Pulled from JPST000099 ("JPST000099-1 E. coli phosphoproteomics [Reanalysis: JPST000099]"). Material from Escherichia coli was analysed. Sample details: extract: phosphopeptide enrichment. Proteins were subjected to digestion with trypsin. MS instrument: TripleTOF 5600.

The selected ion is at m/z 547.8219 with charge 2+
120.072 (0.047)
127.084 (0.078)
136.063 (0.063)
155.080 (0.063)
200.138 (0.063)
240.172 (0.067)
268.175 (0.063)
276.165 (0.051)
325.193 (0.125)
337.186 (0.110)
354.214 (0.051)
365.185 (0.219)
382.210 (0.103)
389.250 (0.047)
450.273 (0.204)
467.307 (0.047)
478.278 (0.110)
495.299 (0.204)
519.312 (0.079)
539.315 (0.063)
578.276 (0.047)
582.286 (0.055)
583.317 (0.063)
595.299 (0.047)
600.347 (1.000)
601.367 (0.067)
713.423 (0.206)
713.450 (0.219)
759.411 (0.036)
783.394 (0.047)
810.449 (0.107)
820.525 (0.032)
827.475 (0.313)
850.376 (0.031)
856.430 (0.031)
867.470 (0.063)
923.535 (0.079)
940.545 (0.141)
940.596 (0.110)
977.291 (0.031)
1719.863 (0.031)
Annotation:
276.165 y2+ +TR
389.250 y3+ +L
600.347 y5+ +PN
713.423 y6+ +L
827.475 y7+ +N
940.545 y8+ +L
519.312 y9++ +P
155.080 b2+ +GP
382.210 b4+ +LN
495.299 b5+ +L
583.317 y5-NH3+
810.449 y7-NH3+
923.535 y8-NH3+
365.185 b4-NH3+
240.172 a3+
354.214 a4+
539.315 prec-NH3++
Possible identities:
1. GPLNLPNLTR (confident)
Modifications: none; Chemical formula: C48H83N15O14; Theoretical neutral mass: 1093.6244 Da; Explained intensity: 62%; Bonds covered: 7 of 9; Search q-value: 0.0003; Protein match: Phosphopentomutase (deoB, P0A6K8); Residues: 49-58; Protein's organism: Escherichia coli